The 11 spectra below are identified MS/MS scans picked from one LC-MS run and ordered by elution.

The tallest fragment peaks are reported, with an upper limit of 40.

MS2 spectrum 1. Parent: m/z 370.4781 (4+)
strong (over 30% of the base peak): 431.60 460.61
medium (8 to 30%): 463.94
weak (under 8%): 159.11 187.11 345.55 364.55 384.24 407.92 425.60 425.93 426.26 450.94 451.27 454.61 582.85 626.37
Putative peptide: VSAAQRGKARPLPK 90%
Observed mass: 1477.883 Da
Residues whose order the peaks leave open: Q5-K14
Annotation: 159.11 is a_2 | 187.11 is b_2 | 384.24 is y_10^3 | 407.92 is y_11^3 | 431.60 is y_12^3 | 460.61 is y_13^3

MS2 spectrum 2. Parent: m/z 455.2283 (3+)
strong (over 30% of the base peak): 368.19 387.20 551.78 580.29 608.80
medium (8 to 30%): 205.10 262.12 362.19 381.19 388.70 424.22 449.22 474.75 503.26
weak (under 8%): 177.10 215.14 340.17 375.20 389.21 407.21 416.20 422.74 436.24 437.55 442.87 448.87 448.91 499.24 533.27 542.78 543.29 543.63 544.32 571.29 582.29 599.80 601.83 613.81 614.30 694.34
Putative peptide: FGGPGTASRPSSSR 99%
Observed mass: 1362.663 Da
Residues whose order the peaks leave open: S8-R9, P10-R14
Annotation: 177.10 is a_2 | 205.10 is b_2 | 262.12 is b_3 | 368.19 is y_11^3 | 387.20 is y_12^3 | 388.70 is y_7^2 | 407.21 is b_9-18^2 | 424.22 is y_8^2 | 449.22 is prec-18^3 | 474.75 is y_9^2 | 503.26 is y_10^2 | 533.27 is y_5 | 542.78 is y_11-18^2 | 543.29 is y_11-18^2 isotope | 551.78 is y_11^2 | 571.29 is y_12-18^2 | 580.29 is y_12^2 | 599.80 is y_13-18^2 | 608.80 is y_13^2

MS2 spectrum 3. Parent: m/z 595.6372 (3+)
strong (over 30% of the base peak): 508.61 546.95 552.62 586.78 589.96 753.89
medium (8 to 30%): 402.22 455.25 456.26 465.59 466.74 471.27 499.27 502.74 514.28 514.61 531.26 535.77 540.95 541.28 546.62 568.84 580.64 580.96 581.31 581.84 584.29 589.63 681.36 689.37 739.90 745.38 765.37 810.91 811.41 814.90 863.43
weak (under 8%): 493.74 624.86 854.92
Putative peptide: RVTNPNARLRSEENE 90%
Observed mass: 1783.890 Da
Residues whose order the peaks leave open: T3-N4, P5-R8, L9-E15
Annotation: 455.25 is b_8^2 | 471.27 is b_4 | 589.63 is prec-18^3 | 589.96 is prec-17^3 | 624.86 is b_11-17^2 | 689.37 is b_12-17^2 | 753.89 is b_13-17^2 | 765.37 is y_13^2 | 810.91 is b_14-17^2 | 811.41 is b_14-17^2 isotope | 814.90 is y_14^2

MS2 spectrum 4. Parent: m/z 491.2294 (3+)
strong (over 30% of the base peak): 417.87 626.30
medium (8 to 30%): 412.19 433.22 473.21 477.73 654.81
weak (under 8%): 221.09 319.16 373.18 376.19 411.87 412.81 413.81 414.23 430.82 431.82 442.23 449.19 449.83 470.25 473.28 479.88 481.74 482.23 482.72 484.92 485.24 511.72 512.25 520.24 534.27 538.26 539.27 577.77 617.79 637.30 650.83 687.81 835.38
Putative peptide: YGPMKSGNFGGSRN 99%
Observed mass: 1470.666 Da
Residues whose order the peaks leave open: K5-N8, F9-G10, S12-N14
Annotation: 221.09 is b_2 | 319.16 is y_6^2 | 376.19 is y_3 | 417.87 is y_12^3 | 433.22 is y_4 | 449.19 is b_4 | 473.21 is y_5-17 | 482.72 is b_9-18^2 | 511.72 is b_10-17^2 | 512.25 is y_10^2 | 520.24 is b_10^2 | 577.77 is y_11^2 | 617.79 is y_12-17^2 | 626.30 is y_12^2 | 637.30 is y_6 | 654.81 is y_13^2 | 835.38 is b_8

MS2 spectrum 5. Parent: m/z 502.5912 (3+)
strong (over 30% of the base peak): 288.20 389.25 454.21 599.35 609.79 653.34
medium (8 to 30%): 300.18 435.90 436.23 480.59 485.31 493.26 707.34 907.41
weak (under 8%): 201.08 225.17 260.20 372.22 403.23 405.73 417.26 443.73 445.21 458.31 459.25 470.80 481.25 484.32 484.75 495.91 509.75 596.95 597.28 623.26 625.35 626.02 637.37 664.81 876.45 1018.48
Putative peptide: AEGKYKDDPVDLR 90%
Observed mass: 1504.752 Da
Residues whose order the peaks leave open: A1-E2, G3-D8, P9-V10, L12-R13
Annotation: 201.08 is b_2 | 288.20 is y_2 | 300.18 is y_5^2 | 403.23 is y_3 | 435.90 is y_11^3 | 436.23 is y_11^3 isotope | 445.21 is b_8-18^2 | 454.21 is b_8^2 | 599.35 is y_5 | 609.79 is b_11^2 | 653.34 is y_11^2 | 907.41 is b_8

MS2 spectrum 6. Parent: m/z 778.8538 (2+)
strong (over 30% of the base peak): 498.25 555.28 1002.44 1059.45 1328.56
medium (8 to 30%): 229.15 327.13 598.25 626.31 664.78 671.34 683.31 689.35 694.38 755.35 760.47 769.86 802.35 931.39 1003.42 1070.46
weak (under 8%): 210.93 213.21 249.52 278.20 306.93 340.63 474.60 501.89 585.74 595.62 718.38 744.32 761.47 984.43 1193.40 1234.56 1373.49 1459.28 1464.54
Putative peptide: ASEAKEGEEAGPGDPL 90%
Observed mass: 1555.693 Da
Residues whose order the peaks leave open: A1-K5, E6-E8, P12-D14, P15-L16
Annotation: 229.15 is y_2 | 327.13 is internal-GPGD | 498.25 is y_5 | 555.28 is y_6 | 626.31 is y_7 | 664.78 is b_14^2 | 755.35 is y_8 | 769.86 is prec-18^2 | 802.35 is b_8 | 931.39 is b_9 | 984.43 is b_10-18 | 1002.44 is b_10 | 1059.45 is b_11 | 1070.46 is y_11 | 1328.56 is b_14

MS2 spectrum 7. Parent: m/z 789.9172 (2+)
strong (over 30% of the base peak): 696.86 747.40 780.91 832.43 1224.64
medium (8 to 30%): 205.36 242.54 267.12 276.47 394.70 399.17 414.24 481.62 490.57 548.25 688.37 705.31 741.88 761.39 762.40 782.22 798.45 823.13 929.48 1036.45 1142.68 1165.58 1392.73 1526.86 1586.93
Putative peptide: (+42.01)-SKRPSYAPPPTPAPA 90%
Observed mass: 1577.820 Da
Residues whose order the peaks leave open: S1-R3, P4-Y6, P9-T11, P12-A13, P14-A15
Annotation: 414.24 is b_3 | 688.37 is b_13-17^2 | 696.86 is b_13^2 | 747.40 is y_8 | 761.39 is b_6 | 780.91 is prec-18^2 | 832.43 is b_7 | 929.48 is b_8 | 1165.58 is y_12 | 1224.64 is b_11 | 1392.73 is b_13

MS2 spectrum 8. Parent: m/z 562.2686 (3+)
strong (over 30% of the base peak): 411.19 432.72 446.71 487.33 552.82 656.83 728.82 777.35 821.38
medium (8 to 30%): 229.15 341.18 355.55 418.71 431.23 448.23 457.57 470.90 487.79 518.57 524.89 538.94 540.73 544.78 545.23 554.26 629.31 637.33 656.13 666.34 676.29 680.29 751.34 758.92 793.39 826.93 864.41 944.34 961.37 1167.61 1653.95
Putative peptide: LDHQDAIAPEHNDPI 90%
Observed mass: 1683.784 Da
Residues whose order the peaks leave open: L1-A6, P9-D13
Annotation: 229.15 is y_2 | 411.19 is y_7^2 | 432.72 is b_8^2 | 446.71 is y_8^2 | 680.29 is b_6 | 728.82 is b_13^2 | 777.35 is b_14^2 | 793.39 is b_7 | 821.38 is y_7 | 864.41 is b_8

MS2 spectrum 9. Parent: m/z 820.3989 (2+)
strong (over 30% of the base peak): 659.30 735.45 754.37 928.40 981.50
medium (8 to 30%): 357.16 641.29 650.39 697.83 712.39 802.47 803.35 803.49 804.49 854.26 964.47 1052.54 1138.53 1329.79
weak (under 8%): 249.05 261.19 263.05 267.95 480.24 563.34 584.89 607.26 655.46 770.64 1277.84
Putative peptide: KSQDEAPGDPIQQLN 90%
Observed mass: 1638.783 Da
Residues whose order the peaks leave open: K1-E5, P7-D9, P10-I11
Annotation: 480.24 is internal-PGDPI | 641.29 is b_6-18 | 659.30 is b_6 | 697.83 is b_13^2 | 712.39 is y_6 | 754.37 is b_14^2 | 928.40 is b_9 | 964.47 is y_9-17 | 981.50 is y_9 | 1052.54 is y_10 | 1138.53 is b_11

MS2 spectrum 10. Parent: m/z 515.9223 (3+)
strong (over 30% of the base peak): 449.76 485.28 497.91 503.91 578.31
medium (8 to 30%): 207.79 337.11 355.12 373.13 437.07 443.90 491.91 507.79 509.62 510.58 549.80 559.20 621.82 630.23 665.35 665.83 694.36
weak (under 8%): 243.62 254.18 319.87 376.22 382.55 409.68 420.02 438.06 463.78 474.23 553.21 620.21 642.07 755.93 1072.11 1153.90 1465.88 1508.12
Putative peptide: ESSSGEAFHVGKTPI 99%
Observed mass: 1544.745 Da
Residues whose order the peaks leave open: E1-S2, H9-I15
Annotation: 373.13 is b_4-18 | 376.22 is y_7^2 | 443.90 is y_13^3 | 449.76 is y_8^2 | 485.28 is y_9^2 | 549.80 is y_10^2 | 559.20 is b_6-18 | 578.31 is y_11^2 | 621.82 is y_12^2 | 630.23 is b_7-18 | 665.35 is y_13^2

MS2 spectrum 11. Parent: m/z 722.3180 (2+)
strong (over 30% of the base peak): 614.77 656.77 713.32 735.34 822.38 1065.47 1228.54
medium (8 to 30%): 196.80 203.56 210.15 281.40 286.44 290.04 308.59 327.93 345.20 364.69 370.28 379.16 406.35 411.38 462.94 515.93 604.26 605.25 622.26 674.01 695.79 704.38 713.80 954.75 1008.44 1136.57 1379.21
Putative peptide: SQYGWSGNM(+15.99)ERI 99%
Observed mass: 1442.621 Da
Residues whose order the peaks leave open: S1-Q2, G7-R11
Annotation: 379.16 is b_3 | 614.77 is y_10^2 | 622.26 is b_5 | 656.77 is b_11^2 | 713.32 is prec-18^2 | 713.80 is prec-17^2 | 735.34 is y_6 | 822.38 is y_7 | 1008.44 is y_8 | 1065.47 is y_9 | 1228.54 is y_10

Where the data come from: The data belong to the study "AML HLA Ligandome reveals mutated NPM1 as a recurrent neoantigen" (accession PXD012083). Species: Homo sapiens. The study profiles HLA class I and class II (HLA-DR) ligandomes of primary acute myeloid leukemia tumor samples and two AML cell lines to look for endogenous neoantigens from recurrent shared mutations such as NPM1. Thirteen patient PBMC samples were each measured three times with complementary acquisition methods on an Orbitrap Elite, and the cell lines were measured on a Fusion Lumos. Was there a digestion step? No, the peptides were measured without protease treatment. How were the ions fragmented? By CID.